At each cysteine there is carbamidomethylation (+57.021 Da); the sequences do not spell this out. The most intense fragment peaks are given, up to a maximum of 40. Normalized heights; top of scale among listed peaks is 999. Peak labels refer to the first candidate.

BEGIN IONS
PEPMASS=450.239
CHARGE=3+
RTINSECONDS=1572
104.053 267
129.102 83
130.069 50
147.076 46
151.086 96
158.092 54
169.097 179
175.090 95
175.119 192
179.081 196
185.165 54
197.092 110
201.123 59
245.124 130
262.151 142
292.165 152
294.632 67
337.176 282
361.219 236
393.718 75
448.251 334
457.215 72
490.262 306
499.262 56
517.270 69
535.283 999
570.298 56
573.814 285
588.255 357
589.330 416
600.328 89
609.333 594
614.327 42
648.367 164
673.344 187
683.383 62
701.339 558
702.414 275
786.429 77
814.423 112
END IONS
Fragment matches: 175.119 [y1 +R], 262.151 [y2 +S], 361.219 [y3 +V], 448.251 [y4 +S], 535.283 [y5 +S], 648.367 [y6 +L], 573.814 [y10^2], 609.333 [y11^2 +A], 588.255 [b5], 294.632 [b5^2], 701.339 [b6 +L], 814.423 [b7 +L], 158.092 [y1-NH3], 245.124 [y2-NH3], 517.270 [y5-H2O], 600.328 [y11-H2O^2], 175.090 [a2], 673.344 [a6], 786.429 [a7], 201.123 [int. LS], 457.215 [int. ANRD], 499.262 [int. NRDL], 104.053 [imm M]
Putative IDs:
  MANRDLLSSVSR, probability 99%
Modified residues: none | Formula: C54H97N19O19S | Calculated mass: 1347.6929 Da | Matched intensity: 68% | Backbone bonds with an ion: 9 of 11 | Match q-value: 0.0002 | Protein's organism: Homo sapiens | Precursor neutral mass: 1347.695 Da | Order not shown by the fragments: N3-D5

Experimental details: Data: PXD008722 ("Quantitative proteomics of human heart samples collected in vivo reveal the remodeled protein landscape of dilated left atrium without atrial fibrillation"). Sampled organism(s): Homo sapiens. Conditions of this sample: material: right atrium biopsy; clinical group: mitral valve regurgitation; fraction: 7. Enzymatic digestion was performed using trypsin. Data were collected with HCD fragmentation on Q Exactive.